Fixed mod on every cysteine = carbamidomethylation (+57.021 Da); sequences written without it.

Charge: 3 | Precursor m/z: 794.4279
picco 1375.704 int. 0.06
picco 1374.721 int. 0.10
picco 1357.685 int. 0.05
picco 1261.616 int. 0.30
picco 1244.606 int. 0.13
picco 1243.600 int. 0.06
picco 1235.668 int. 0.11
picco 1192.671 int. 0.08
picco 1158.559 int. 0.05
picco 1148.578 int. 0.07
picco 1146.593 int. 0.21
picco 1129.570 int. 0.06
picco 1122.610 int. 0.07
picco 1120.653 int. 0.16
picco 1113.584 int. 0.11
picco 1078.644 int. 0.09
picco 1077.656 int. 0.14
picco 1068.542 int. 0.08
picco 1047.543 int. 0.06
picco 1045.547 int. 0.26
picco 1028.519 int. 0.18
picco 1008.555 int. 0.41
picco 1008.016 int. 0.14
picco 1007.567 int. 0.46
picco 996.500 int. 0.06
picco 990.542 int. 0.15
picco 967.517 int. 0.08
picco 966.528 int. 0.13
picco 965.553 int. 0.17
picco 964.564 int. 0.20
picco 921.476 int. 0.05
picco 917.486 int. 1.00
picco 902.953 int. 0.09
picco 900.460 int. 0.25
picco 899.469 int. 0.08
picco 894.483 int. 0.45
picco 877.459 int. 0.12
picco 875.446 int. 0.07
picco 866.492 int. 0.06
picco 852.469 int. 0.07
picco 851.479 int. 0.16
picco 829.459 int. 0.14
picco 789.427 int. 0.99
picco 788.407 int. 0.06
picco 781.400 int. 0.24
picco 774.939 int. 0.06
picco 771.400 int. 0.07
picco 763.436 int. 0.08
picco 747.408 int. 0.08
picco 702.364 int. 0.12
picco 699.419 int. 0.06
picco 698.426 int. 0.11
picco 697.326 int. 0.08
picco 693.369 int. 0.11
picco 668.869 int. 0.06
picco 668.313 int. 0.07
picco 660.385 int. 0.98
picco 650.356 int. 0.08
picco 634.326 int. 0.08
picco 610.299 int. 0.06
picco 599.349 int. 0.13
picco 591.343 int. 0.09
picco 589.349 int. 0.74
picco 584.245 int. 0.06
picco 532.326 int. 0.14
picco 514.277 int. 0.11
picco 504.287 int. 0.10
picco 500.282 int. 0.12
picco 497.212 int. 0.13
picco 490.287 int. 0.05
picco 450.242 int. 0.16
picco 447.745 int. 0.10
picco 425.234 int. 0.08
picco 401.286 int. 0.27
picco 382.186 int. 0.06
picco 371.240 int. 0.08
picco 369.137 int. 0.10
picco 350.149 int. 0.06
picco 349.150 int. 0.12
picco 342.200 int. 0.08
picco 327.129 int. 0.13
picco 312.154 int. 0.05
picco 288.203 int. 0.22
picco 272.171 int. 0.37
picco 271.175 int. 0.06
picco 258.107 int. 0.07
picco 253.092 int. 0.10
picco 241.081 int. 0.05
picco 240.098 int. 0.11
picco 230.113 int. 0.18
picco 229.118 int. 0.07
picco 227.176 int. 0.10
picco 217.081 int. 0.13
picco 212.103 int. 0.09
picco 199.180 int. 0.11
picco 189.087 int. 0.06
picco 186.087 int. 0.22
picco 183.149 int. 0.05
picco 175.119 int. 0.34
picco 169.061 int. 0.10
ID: FPHDK[Carbamyl]LLLLDTQQEAGMLLR - weak; alternatively [Carbamyl]-FPHDKLLLLDTQQEAGMLLR - weak
Source protein: Pre-rRNA-processing protein TSR1 homolog (TSR1, Q2NL82)
Precursor neutral mass: 2380.262 Da
Matched peaks (first sequence): y1 = 175.119, internal DT-28 = 189.087, internal LL-28 = 199.180, internal TQ-18 = 212.103, internal DT = 217.081, internal LL = 227.176, internal LD = 229.118, internal TQ = 230.113, internal QE-18 = 240.098, internal HD = 253.092, internal QE = 258.107, y2-17 = 271.175, y2 = 288.203, internal LLD = 342.200, b3 = 382.186, y3 = 401.286, b7^2 = 447.745, y8-18^2 = 450.242, b4 = 497.212, b8^2 = 504.287, y9-18^2 = 514.277, y4 = 532.326, y5 = 589.349, internal PHDK[Carbamyl]L = 634.326, y6 = 660.385, b5 = 668.313, b11^2 = 668.869, b6 = 781.400, b13-17^2 = 788.407, y7 = 789.427, a7 = 866.492, b7-17 = 877.459, b7 = 894.483, y8-18 = 899.469, y8-17 = 900.460, y8 = 917.486, b8-17 = 990.542, b8 = 1007.567, y9-17 = 1028.519, y9 = 1045.547, b18^2 = 1047.543, b9 = 1120.653, y10-17 = 1129.570, y10 = 1146.593, b10 = 1235.668, y11-18 = 1243.600, y11-17 = 1244.606, y11 = 1261.616, y12-17 = 1357.685

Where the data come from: The sample material stems from Homo sapiens. Recorded for this sample: strain: LoVo. The proteins underwent trypsin digestion. The fragments were produced by HCD.